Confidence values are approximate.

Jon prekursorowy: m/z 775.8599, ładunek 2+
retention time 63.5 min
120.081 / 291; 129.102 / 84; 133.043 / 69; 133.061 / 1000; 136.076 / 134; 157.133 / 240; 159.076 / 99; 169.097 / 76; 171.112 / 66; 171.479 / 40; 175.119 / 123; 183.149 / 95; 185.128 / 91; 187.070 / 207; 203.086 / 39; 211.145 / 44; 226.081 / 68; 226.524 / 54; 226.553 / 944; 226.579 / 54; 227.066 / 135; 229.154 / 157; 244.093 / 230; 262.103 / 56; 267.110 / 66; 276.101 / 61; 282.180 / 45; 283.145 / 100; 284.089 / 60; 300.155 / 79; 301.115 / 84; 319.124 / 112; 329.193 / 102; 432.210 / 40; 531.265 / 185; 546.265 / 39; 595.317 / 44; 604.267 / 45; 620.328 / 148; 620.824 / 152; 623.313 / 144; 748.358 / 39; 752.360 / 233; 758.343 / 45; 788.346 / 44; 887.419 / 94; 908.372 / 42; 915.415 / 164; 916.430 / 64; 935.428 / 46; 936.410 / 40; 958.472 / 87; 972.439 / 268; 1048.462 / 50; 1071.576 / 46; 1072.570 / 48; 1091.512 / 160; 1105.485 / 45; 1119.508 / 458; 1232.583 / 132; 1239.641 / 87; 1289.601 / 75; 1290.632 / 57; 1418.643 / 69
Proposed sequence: AIETAHEYGFLGEN 0.99
Mods: none | Precursor error: +0.2 ppm | Bonds covered: 9 of 13 | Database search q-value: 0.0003 | Protein: NADH-quinone oxidoreductase subunit NuoF (CBS1_03035, A0ABX5QRD5) | Location: 252-265 | Precursor neutral mass: 1549.705 Da | Order not shown by the fragments: A1-I2, E3-H6
Labelled peaks:
- 133.061: y1
- 262.103: y2
- 319.124: y3
- 432.210: y4
- 185.128: b2
- 623.313: b6
- 752.360: b7
- 915.415: b8
- 972.439: b9
- 1119.508: b10
- 1232.583: b11
- 1289.601: b12
- 1418.643: b13
- 244.093: y2-H2O
- 301.115: y3-H2O
- 157.133: a2
- 595.317: a6
- 887.419: a8
- 1091.512: a10
- 159.076: int. GE-CO
- 171.112: int. LG
- 187.070: int. GE
- 267.110: int. HE
- 300.155: int. LGE
- 120.081: imm F
- 136.076: imm Y

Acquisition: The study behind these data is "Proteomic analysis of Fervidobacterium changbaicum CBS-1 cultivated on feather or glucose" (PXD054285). The sample comes from Fervidobacterium changbaicum. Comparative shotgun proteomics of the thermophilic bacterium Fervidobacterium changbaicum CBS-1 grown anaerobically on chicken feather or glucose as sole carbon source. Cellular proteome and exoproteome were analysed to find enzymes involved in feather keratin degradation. The sample: strain: CBS-1; genome: CP026721. Proteolysis: trypsin. Data were collected on Orbitrap Exploris 480.